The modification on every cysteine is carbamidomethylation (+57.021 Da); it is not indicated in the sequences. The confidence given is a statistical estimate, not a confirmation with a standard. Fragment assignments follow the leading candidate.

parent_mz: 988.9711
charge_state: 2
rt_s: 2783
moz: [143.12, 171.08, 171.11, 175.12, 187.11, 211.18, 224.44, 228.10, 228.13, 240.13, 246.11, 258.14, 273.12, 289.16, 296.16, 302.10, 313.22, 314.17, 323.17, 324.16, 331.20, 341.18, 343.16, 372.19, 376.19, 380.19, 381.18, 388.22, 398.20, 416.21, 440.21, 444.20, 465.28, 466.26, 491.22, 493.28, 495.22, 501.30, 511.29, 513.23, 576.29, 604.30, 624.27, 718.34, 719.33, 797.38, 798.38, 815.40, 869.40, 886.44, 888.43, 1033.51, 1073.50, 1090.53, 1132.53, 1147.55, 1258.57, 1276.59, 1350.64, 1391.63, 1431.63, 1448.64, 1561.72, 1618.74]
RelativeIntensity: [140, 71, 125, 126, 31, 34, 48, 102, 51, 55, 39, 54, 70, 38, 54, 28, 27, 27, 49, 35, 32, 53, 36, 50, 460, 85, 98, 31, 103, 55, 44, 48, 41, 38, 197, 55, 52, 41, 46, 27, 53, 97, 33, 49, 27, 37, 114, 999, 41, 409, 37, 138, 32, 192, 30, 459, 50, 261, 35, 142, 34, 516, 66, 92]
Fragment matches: y1 +R at 175.12, y2 +N at 289.16, y3 +S at 376.19, y4 +D at 491.22, y5 +L at 604.30, y6 +N at 718.34, y7 +P at 815.40, y8 +A at 886.44, y9 +F at 1033.51, y10 +G at 1090.53, y11 +G at 1147.55, y12 +E at 1276.59, y13 +D at 1391.63, y14 +G at 1448.64, y15 +L at 1561.72, y16 +G at 1618.74, b2 +GL at 171.11, b3 +S at 258.14, b5 +TG at 416.21, y7-H2O at 797.38, y7-NH3 at 798.38, y12-H2O at 1258.57, b3-H2O at 240.13, b4-H2O at 341.18, b5-H2O at 398.20, b6-H2O at 511.29, b10-H2O at 869.40, b12-H2O at 1073.50, a2 at 143.12, a5 at 388.22, int STG-H2O at 228.10, int NL at 228.13, int STG at 246.11, int GDE at 302.10, int NLD at 343.16, int PNLD at 440.21
Putative IDs:
  GLSTGLGDEGGFAPNLDSNR (99%)
Precursor error: +2.1 ppm
Share of listed intensity explained: 81%
Bonds covered: 18 of 19
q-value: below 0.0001
Measured neutral mass: 1975.928 Da
Order not shown by the fragments: G1-L2

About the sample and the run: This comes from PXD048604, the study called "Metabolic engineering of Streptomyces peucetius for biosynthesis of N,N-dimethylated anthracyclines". Sample origin: Streptomyces peucetius subsp. caesius. Biomass lysed in SDS buffer, chloroform-methanol precipitation, RapiGest, DTT/iodoacetamide, trypsin digestion, StageTip C18 desalting; nanoLC (HSS T3 C18) on Q Exactive HF, positive DDA, MaxQuant LFQ. Proteins were proteolysed with trypsin. The instrument in this experiment was Q Exactive HF; ions were fragmented by HCD.